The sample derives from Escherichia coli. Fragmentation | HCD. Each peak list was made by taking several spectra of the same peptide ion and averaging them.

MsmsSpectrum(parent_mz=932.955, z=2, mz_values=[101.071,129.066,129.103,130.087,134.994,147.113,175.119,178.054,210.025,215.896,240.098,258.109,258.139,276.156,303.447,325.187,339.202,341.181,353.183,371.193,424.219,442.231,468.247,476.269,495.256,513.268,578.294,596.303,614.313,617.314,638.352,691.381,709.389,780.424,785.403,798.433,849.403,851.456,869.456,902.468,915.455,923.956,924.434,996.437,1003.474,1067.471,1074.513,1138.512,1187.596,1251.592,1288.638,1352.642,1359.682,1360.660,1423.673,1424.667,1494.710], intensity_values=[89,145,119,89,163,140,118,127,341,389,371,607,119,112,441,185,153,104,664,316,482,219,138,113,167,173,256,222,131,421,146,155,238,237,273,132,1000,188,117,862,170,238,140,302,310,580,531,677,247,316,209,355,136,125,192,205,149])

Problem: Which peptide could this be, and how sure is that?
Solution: EQLAATLAAM(ox)PEM(ox)TVEK
Probability: 99%
Alternatives: -

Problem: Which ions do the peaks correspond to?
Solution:
101.071,imm(Q)
129.103,y1-H2O
130.087,y1-NH3
147.113,y1
240.098,b2-H2O
258.109,b2
276.156,y2
353.183,b3-H2O
371.193,b3
424.219,b4-H2O
442.231,b4
476.269,y4
495.256,b5-H2O
513.268,b5
596.303,b6-H2O
614.313,b6
709.389,b7-H2O
780.424,b8-H2O
785.403,y7-CH4SO
798.433,b8
849.403,y7
851.456,b9-H2O
923.956,p-H2O(2+)
924.434,p-NH3(2+)
996.437,y8
1003.474,y9-CH4SO
1067.471,y9
1074.513,y10-CH4SO
1138.512,y10
1187.596,y11-CH4SO
1251.592,y11
1288.638,y12-CH4SO
1352.642,y12
1359.682,y13-CH4SO
1423.673,y13
1424.667,y13 M+1
1494.710,y14

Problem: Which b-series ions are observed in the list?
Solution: b2, b3, b4, b5, b6 and b8.

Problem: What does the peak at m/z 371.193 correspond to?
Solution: For m/z 371.193, the assignment is b3: the first 3 residues (EQL), charge 1+.

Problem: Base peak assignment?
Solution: That peak, m/z 849.403, is y7: the last 7 residues (PEMTVEK), charge 1+.

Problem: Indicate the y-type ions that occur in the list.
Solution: y1, y2, y4, y7, y8, y9, y10, y11, y12, y13 and y14.